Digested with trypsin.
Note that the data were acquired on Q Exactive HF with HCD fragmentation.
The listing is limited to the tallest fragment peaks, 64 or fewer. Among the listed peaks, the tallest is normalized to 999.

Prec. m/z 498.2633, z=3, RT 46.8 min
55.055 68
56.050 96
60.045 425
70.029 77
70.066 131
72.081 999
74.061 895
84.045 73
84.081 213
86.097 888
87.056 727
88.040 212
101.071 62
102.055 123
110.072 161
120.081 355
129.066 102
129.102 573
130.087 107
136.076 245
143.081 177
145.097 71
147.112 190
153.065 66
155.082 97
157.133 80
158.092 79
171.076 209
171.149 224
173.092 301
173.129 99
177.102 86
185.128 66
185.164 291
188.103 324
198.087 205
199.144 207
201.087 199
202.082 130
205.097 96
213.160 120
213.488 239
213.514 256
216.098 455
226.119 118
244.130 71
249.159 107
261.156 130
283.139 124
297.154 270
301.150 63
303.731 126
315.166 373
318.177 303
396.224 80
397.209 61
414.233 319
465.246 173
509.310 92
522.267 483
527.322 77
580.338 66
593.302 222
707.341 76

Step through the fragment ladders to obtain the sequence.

With m/z 498.2633 and charge 3+, the precursor has a neutral mass of 1491.768 Da.

Stepping through the y ions from the C-terminus, beginning from water plus a proton (19.018):
y1 147.112: +128.094 = K
y2 261.156: +114.044 = N
y3 318.177: +57.021 = G
y4 465.246: +147.069 = F
y5 522.267: +57.021 = G
y6 593.302: +71.035 = A
y7 707.341: +114.039 = N
The last y ion falls 785.43 short of MH+, which corresponds to an unresolved gap

Start at 1.007 (a proton) and follow the b series from the N-terminus:
b2 216.098: +215.091 = possibly N + T, or Q + S (order not shown)
b3 315.166: +99.068 = V
b4 414.233: +99.067 = V
b5 527.322: +113.089 = L/I

Given the precursor mass, the b ion at 527.322 and the y ion at 707.341 break bonds that are 259.12 apart: possibly C + R, or K + M (order not shown)

That gives <215.091>VVL<259.12>NAGFGNK; these steps do not settle the rest. I and L are not distinguished.

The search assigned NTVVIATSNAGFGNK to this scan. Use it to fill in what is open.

215.091 = NT (calculated 215.091)
259.12 = ATS (calculated 259.117)
The whole peptide comes to 1491.768 Da, against 1491.768 measured.

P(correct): 0.99
Annotated peaks: {"60.045": "immonium S", "72.081": "immonium V", "74.061": "y1++", "84.081": "immonium K-NH3", "86.097": "immonium L/I", "87.056": "a1", "101.071": "AG-CO internal", "120.081": "immonium F", "129.066": "AG internal", "129.102": "y1-H2O", "130.087": "y1-NH3", "145.097": "AT-CO internal", "147.112": "y1", "155.082": "AT-H2O internal", "157.133": "IA-CO internal", "171.149": "VV-CO internal", "173.092": "AT internal", "177.102": "GF-CO internal", "185.128": "IA internal", "185.164": "VI-CO internal", "188.103": "a2", "198.087": "b2-H2O", "199.144": "VV internal", "202.082": "SN internal", "205.097": "GF internal", "213.160": "VI internal", "216.098": "b2", "244.130": "y2-NH3", "261.156": "y2", "297.154": "y6++", "301.150": "y3-NH3", "315.166": "b3", "318.177": "y3", "396.224": "b4-H2O", "397.209": "b4-NH3", "414.233": "b4", "465.246": "y4", "509.310": "b5-H2O", "522.267": "y5", "527.322": "b5", "580.338": "b6-H2O", "593.302": "y6", "707.341": "y7"}